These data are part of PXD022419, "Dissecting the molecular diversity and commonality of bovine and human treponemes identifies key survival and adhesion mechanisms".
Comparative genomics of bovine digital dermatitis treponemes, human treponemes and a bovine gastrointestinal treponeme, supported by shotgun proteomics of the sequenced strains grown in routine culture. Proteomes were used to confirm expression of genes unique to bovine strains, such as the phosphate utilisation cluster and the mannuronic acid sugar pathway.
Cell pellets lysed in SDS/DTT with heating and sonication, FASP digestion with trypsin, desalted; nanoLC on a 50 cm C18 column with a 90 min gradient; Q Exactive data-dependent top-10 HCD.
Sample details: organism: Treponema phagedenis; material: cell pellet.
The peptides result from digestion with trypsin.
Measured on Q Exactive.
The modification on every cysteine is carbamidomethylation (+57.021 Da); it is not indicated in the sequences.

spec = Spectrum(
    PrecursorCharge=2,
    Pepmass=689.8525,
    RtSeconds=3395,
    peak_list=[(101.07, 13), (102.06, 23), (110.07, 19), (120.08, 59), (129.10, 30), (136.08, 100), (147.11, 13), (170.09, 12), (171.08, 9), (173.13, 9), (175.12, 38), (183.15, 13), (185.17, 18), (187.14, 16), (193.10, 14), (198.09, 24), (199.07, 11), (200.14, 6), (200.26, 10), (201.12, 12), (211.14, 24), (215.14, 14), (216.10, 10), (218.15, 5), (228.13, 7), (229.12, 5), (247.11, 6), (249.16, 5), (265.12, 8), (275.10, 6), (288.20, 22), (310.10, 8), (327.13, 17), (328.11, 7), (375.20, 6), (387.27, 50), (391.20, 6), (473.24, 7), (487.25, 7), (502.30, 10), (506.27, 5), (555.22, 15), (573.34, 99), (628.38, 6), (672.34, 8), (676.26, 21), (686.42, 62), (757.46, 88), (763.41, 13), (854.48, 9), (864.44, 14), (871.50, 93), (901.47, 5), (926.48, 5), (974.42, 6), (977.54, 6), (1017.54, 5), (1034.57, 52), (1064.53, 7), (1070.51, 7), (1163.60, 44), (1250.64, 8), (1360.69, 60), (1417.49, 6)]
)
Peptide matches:
- QSEYNAIADVLR: 0.99
PTMs: none; Chemical formula: C59H95N17O21; Calculated mass: 1377.6888 Da; From protein: 4-hydroxy-3-methylbut-2-enyl diphosphate reductase (ispH, A0A0B7GXB0); Location: 179-190; Precursor neutral mass: 1377.690 Da
Peak assignments: 175.12 is y1 | 288.20 is y2 | 387.27 is y3 | 502.30 is y4 | 573.34 is y5 | 686.42 is y6 | 757.46 is y7 | 871.50 is y8 | 1034.57 is y9 | 1163.60 is y10 | 1250.64 is y11 | 216.10 is b2 | 854.48 is y8-NH3 | 1017.54 is y9-NH3 | 198.09 is b2-H2O | 199.07 is b2-NH3 | 327.13 is b3-H2O | 328.11 is b3-NH3 | 676.26 is b6-NH3 | 974.42 is b9-H2O | 101.07 is a1 | 102.06 is imm. E | 136.08 is imm. Y